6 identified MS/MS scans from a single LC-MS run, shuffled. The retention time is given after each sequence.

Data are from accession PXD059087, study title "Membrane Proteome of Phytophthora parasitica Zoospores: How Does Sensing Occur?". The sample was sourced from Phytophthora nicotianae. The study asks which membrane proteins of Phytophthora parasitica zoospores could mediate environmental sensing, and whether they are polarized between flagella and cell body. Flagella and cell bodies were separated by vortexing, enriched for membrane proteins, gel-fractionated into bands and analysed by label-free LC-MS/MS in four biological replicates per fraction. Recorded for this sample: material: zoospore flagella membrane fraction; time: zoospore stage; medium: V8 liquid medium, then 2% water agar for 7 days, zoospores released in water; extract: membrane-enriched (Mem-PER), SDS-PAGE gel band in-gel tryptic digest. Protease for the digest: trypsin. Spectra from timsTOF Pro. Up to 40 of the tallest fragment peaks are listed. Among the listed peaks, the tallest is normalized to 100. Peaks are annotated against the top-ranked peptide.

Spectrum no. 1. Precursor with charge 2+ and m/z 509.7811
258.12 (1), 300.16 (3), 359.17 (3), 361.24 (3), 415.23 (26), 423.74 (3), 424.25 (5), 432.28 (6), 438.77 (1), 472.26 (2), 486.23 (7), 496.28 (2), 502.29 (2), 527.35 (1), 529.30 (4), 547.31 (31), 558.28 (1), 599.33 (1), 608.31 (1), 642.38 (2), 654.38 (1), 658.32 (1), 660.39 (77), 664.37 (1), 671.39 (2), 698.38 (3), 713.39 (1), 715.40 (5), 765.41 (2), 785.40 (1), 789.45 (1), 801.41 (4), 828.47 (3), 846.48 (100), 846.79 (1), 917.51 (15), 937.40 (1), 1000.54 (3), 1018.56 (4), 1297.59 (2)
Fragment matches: 361.24 = y3; 432.28 = y4; 547.31 = y5; 660.39 = y6; 846.48 = y7; 423.74 = y7 2+; 917.51 = y8; 359.17 = b3; 472.26 = b4; 658.32 = b6; 529.30 = y5-H2O; 642.38 = y6-H2O; 828.47 = y7-H2O; 415.23 = y7-NH3 2+; 1018.56 = p; 258.12 = internal AW; 486.23 = internal AWID
Top hit: TAWIDALTK
Confidence in the match: almost certain, 99%
Retention time: 30.8 min

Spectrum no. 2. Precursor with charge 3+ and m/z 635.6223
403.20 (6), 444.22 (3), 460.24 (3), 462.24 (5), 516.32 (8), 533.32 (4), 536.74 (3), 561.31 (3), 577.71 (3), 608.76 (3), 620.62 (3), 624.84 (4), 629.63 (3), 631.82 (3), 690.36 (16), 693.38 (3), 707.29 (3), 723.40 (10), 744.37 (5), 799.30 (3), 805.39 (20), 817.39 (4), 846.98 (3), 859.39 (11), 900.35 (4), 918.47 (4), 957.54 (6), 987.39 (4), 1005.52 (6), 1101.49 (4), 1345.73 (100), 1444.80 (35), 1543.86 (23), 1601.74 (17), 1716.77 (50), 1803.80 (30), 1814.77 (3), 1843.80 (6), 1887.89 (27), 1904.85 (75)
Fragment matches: 516.32 = y4; 690.36 = y5; 805.39 = y6; 403.20 = y6 2+; 918.47 = y7; 1005.52 = y8; 631.82 = y10 2+; 1601.74 = y13; 1716.77 = y14; 1803.80 = y15; 900.35 = b8; 987.39 = b9; 629.63 = p-H2O 3+; 1904.85 = p
Top hit: TSDDSHWASLDC(+71.04)ELVR
Confidence in the match: highly likely, 90%
Retention time: 28.1 min

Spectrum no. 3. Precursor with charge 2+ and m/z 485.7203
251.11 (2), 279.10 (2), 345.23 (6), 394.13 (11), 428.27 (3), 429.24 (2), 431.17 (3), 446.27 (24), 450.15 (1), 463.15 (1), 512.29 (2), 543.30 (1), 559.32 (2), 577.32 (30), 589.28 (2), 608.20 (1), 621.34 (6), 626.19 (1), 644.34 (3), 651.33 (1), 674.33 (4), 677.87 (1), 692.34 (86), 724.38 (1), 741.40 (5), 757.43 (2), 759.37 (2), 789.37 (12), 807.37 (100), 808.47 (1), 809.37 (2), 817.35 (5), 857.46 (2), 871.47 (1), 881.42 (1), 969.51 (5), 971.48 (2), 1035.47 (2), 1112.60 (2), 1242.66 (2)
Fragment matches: 446.27 = y4; 577.32 = y5; 692.34 = y6; 807.37 = y7; 279.10 = b2; 394.13 = b3; 429.24 = y4-NH3; 674.33 = y6-H2O; 608.20 = b5-H2O; 251.11 = a2; 463.15 = internal DDMT
Top hit: YDDMTLGR
Confidence in the match: almost certain, 99%
Retention time: 14.8 min

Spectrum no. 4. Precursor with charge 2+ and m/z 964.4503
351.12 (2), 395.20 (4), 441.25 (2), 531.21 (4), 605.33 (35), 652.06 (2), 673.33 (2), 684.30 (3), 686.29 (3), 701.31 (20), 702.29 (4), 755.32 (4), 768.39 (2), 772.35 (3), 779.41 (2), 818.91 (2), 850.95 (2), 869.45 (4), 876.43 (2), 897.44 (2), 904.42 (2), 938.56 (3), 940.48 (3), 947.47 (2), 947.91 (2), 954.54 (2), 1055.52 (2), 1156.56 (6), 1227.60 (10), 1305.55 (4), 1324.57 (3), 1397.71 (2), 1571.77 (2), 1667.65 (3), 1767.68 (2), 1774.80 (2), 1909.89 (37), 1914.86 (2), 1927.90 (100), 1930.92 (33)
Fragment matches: 395.20 = y3; 605.33 = y5; 768.39 = y6; 869.45 = y7; 940.48 = y8; 1055.52 = y9; 1156.56 = y10; 1227.60 = y11; 1397.71 = y13; 1571.77 = y14; 531.21 = b4; 701.31 = b6; 772.35 = b7; 755.32 = b7-NH3; 1305.55 = b12-H2O; 1927.90 = p
Top hit: NNQC(+71.04)GIATDATYPIM(+15.99)TK
Confidence in the match: highly likely, 90%
Retention time: 22.4 min

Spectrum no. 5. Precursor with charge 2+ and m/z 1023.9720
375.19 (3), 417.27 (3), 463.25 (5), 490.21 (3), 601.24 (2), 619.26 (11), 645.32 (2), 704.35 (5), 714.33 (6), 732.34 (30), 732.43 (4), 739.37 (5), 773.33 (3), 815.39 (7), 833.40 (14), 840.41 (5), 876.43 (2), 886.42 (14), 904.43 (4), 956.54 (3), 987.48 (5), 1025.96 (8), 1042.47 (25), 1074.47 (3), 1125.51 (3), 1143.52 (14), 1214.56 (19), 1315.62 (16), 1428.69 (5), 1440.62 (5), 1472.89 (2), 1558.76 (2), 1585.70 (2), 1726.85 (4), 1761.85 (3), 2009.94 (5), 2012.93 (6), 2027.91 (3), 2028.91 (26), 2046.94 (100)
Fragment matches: 463.25 = y4; 739.37 = y6; 840.41 = y7; 1042.47 = y9; 1143.52 = y10; 1214.56 = y11; 1315.62 = y12; 1428.69 = y13; 490.21 = b5; 619.26 = b6; 732.34 = b7; 833.40 = b8; 904.43 = b9; 1125.51 = y10-H2O; 601.24 = b6-H2O; 714.33 = b7-H2O; 815.39 = b8-H2O; 886.42 = b9-H2O; 987.48 = b10-H2O; 876.43 = a9; 2046.94 = p
Top hit: STDVSEITATSDTFETNTK
Confidence in the match: almost certain, 99%
Retention time: 26.1 min

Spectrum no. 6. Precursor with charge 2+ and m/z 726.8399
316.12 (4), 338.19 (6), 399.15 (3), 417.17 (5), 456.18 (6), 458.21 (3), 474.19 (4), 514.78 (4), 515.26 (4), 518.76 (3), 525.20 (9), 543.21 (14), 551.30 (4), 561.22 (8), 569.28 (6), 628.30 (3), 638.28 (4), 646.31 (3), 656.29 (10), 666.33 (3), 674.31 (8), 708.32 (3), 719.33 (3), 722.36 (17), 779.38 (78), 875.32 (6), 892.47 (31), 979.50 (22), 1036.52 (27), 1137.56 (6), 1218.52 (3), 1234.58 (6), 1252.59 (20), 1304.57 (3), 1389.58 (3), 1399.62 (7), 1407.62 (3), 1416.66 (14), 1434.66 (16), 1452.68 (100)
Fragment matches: 338.19 = y2; 551.30 = y4; 722.36 = y6; 779.38 = y7; 892.47 = y8; 979.50 = y9; 1036.52 = y10; 518.76 = y10 2+; 1137.56 = y11; 569.28 = y11 2+; 1252.59 = y12; 316.12 = b3; 417.17 = b4; 474.19 = b5; 561.22 = b6; 674.31 = b7; 1234.58 = y12-H2O; 399.15 = b4-H2O; 543.21 = b6-H2O; 656.29 = b7-H2O; 1452.68 = p
Top hit: EADTGSLGGNNVYR
Confidence in the match: almost certain, 99%
Retention time: 13.8 min